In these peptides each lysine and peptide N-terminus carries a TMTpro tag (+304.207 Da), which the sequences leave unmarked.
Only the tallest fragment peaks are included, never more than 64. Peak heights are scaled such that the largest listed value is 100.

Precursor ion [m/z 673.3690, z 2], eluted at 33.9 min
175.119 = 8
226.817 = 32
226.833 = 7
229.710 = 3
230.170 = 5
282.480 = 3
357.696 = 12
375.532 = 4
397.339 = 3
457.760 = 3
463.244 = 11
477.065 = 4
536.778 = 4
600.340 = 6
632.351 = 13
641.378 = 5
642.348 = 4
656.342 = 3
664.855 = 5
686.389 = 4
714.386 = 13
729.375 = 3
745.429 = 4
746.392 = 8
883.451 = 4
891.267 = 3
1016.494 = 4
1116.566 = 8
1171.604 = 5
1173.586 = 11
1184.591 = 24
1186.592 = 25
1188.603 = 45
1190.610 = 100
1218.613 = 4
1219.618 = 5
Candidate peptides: {"GTHNPNFVR": 0.99}
Modified residues: only the fixed ones | Mass error: +0.8 ppm | Backbone bonds with an ion: 6 of 8 | Precursor neutral mass: 1344.723 Da
Peak labels: 632.351: y5, 714.386: b4, 357.696: b4++, 463.244: b6++, 746.392: y6, 175.119: y1, 600.340: b3, 664.855: precursor-NH3++, 536.778: b7++, 686.389: a4, 883.451: y7

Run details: Proteins were digested with trypsin. Run on Orbitrap Fusion Lumos.